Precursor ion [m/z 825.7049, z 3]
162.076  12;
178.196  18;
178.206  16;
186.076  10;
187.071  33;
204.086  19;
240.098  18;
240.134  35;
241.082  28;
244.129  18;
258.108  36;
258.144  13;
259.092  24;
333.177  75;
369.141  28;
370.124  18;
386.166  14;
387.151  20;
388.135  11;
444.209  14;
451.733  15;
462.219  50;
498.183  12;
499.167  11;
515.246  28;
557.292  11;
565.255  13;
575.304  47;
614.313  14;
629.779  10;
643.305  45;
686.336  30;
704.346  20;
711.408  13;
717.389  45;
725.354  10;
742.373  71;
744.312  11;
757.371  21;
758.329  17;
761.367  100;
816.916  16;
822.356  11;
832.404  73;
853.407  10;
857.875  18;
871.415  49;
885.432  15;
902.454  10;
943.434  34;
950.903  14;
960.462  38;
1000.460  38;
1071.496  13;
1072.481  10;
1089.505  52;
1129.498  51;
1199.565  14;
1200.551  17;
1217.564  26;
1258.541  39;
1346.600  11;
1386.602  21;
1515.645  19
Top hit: GAKEEQVEEEEQEQAGEIEKEG
Posterior probability: 99%
PTMs: none
Chemical formula: C100H159N27O46
Error: -0.2 ppm
Share of listed intensity explained: 81%
Backbone bonds with an ion: 15 of 21
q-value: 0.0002
Protein: Calnexin (LOC112279926, A0A2K1KUN5)
Location: 517-538
Protein's organism: Physcomitrium patens
Residues the ladder does not order: G1-E5, K20-G22
Peak labels:
162.076  12 [?];
178.196  18 [?];
178.206  16 [?];
186.076  10 [?];
187.071  33 [y2-H2O+];
204.086  19 [?];
240.098  18 [internal EQ-H2O];
240.134  35 [b3-NH3+];
241.082  28 [internal EE-H2O];
244.129  18 [?];
258.108  36 [internal EQ];
258.144  13 [internal KE];
259.092  24 [internal EE];
333.177  75 [y3+];
369.141  28 [internal EEQ-H2O];
370.124  18 [internal EEE-H2O];
386.166  14 [internal QEQ];
387.151  20 [internal EEQ];
388.135  11 [internal EEE];
444.209  14 [y4-H2O+];
451.733  15 [?];
462.219  50 [y4+];
498.183  12 [?];
499.167  11 [?];
515.246  28 [b5+];
557.292  11 [y5-H2O+];
565.255  13 [b10++];
575.304  47 [y5+];
614.313  14 [?];
629.779  10 [b11++];
643.305  45 [b6+];
686.336  30 [y6-H2O+];
704.346  20 [y6+];
711.408  13 [?];
717.389  45 [?];
725.354  10 [?];
742.373  71 [b7+];
744.312  11 [?];
757.371  21 [?];
758.329  17 [b13++];
761.367  100 [y7+];
816.916  16 [?];
822.356  11 [b14++];
832.404  73 [y8+];
853.407  10 [b8-H2O+];
857.875  18 [b15++];
871.415  49 [b8+];
885.432  15 [?];
902.454  10 [?];
943.434  34 [y9-NH3+];
950.903  14 [b17++];
960.462  38 [y9+];
1000.460  38 [b9+];
1071.496  13 [y10-H2O+];
1072.481  10 [y10-NH3+];
1089.505  52 [y10+];
1129.498  51 [b10+];
1199.565  14 [?];
1200.551  17 [?];
1217.564  26 [y11+];
1258.541  39 [b11+];
1346.600  11 [y12+];
1386.602  21 [b12+];
1515.645  19 [b13+]

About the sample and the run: Organism: Physcomitrium patens. Endogenous peptide extraction as described previously; LC-MS/MS on a Q Exactive HF. Sample details: material: gametophore; extract: endogenous peptides. The experiment did not involve protease digestion of the sample. Tandem mass spectra were obtained on Q Exactive HF by means of HCD fragmentation.